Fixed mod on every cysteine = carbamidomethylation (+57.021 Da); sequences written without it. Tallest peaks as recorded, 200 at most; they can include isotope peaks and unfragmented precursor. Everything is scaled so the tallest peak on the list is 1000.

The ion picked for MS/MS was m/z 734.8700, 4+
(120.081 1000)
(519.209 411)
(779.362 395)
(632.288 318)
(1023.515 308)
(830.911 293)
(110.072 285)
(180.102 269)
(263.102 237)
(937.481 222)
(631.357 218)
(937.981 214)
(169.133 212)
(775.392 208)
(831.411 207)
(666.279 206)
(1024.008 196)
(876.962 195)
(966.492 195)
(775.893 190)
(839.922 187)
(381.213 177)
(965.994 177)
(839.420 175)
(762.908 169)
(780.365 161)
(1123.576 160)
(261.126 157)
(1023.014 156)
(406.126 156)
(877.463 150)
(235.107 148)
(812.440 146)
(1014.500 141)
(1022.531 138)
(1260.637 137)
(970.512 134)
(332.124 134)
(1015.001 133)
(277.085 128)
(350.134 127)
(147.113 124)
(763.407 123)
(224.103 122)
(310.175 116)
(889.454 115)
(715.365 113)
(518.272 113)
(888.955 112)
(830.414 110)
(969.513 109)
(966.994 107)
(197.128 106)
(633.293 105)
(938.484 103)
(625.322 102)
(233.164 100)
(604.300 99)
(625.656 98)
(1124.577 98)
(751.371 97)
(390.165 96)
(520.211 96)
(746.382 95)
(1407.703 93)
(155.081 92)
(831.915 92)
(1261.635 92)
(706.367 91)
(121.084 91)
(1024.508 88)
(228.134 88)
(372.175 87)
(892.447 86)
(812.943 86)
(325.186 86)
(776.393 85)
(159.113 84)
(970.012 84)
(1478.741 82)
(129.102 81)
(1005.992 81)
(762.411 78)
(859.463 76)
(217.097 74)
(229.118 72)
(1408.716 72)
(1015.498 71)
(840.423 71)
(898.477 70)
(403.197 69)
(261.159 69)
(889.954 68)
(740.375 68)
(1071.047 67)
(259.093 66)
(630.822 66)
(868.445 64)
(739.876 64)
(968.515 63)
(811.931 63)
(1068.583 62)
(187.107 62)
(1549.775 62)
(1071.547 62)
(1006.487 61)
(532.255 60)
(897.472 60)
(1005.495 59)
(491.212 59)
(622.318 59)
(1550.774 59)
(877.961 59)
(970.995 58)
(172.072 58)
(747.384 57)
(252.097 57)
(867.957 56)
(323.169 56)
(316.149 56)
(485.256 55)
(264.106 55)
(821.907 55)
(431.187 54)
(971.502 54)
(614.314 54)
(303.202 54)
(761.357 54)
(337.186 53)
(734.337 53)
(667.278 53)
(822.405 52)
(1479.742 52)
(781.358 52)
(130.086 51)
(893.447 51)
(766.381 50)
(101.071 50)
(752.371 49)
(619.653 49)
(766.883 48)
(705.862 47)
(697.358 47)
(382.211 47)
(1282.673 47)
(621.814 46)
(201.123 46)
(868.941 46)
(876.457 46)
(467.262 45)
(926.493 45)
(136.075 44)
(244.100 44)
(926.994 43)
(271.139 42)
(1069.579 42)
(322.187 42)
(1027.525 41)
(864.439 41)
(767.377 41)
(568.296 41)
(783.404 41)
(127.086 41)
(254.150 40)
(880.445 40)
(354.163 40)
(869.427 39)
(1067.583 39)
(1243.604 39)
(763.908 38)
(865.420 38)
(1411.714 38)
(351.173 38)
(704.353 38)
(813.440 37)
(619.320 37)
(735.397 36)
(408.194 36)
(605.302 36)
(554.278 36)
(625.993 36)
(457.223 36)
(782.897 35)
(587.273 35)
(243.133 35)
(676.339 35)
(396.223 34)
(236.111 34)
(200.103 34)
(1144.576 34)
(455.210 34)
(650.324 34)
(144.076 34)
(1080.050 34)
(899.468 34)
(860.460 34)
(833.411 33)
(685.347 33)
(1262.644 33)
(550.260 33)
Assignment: IM[Oxidation]EEIFINGPVQAAFHTYLDLHAYK
Assignment confidence: 0.99
Formula: C137H202N32O38S
Calculated mass: 2935.4579 Da
Mass error: -2.4 ppm
Matched intensity: 65%
Backbone bonds with an ion: 22 of 24
Observed mass: 2935.451 Da
Fragment ions: 101.071 Q immonium, 110.072 H immonium, 120.081 F immonium, 121.084 F immonium iso1, 127.086 GP-CO internal, 129.102 y1-H2O, 130.086 y1-NH3, 136.075 Y immonium, 144.076 NG-CO internal, 147.113 y1, 155.081 GP internal, 172.072 NG internal, 197.128 b2-CH4SO, 200.103 QA internal, 201.123 LD-CO internal, 228.134 IN internal, 229.118 LD internal, 233.164 IF-CO internal, 235.107 AY internal, 236.111 AY internal iso1, 243.133 EI internal, 254.150 GPV internal, 259.093 EE internal, 261.126 b2, 261.159 IF internal, 271.139 QAA internal, 277.085 M[Oxidation]E internal, 310.175 y2, 322.187 LHA internal, 325.186 PVQ internal, 354.163 EEI-H2O internal, 372.175 EEI internal, 381.213 y3, 390.165 b3, 396.223 PVQA internal, 406.126 M[Oxidation]EE internal, 455.210 b4-CH4SO, 467.262 PVQAA internal, 518.272 y4, 519.209 b4, 520.211 b4 iso1, 568.296 b5-CH4SO, 621.814 y10-H2O^2, 622.318 y10-H2O^2 iso1, 625.322 y16^3, 625.656 y16^3 iso1, 625.993 y16^3 iso2, 630.822 y10^2, 631.357 y5, 704.353 y11^2, 715.365 b6-CH4SO, 739.876 y12^2, 740.375 y12^2 iso1, 746.382 y6, 747.384 y6 iso1, 751.371 a6, 752.371 a6 iso1, 761.357 b6-H2O, 766.381 y13-H2O^2, 766.883 y13-H2O^2 iso1, 775.392 y13^2, 775.893 y13^2 iso1, 776.393 y13^2 iso2, 779.362 b6, 780.365 b6 iso1, 830.414 y14-H2O^2, 830.911 y14-NH3^2, 831.411 y14-NH3^2 iso1, 831.915 y14-NH3^2 iso2, 839.420 y14^2, 839.922 y14^2 iso1, 840.423 y14^2 iso2, 859.463 y7, 860.460 y7 iso1, 880.445 y15-NH3^2, 888.955 y15^2, 889.454 y15^2 iso1, 889.954 y15^2 iso2, 892.447 b7, 893.447 b7 iso1, 937.481 y16^2, 937.981 y16^2 iso1, 938.484 y16^2 iso2, 965.994 y17^2, 966.492 y17^2 iso1, 966.994 y17^2 iso2, 1005.495 y8-NH3, 1014.500 y18-NH3^2, 1015.001 y18-NH3^2 iso1, 1015.498 y18-NH3^2 iso2, 1022.531 y8, 1023.014 y18^2, 1023.515 y18^2 iso1, 1024.008 y18^2 iso2, 1024.508 y18^2 iso3, 1071.047 y19-NH3^2, 1071.547 y19-NH3^2 iso1, 1123.576 y9, 1124.577 y9 iso1, 1243.604 y10-NH3, 1260.637 y10, 1261.635 y10 iso1, 1262.644 y10 iso2, 1407.703 y11, 1408.716 y11 iso1, 1478.741 y12, 1479.742 y12 iso1, 1549.775 y13, 1550.774 y13 iso1
Probably co-isolated: FDSVEVLENVVAHETINGVK/3 at m/z 733.71, with 263.102 b2, 303.202 y3, 350.134 b3, 897.472 y8, 968.515 y9, 1067.583 y10

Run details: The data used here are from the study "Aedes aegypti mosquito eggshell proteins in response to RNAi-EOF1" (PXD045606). Taxon: Aedes aegypti aegypti. The sample: material: eggshell from mature ovarian follicles; extract: 6 M guanidine hydrochloride extraction, gel band; time: 4 days after blood meal. The digestion used trypsin. Acquired on Q Exactive Plus.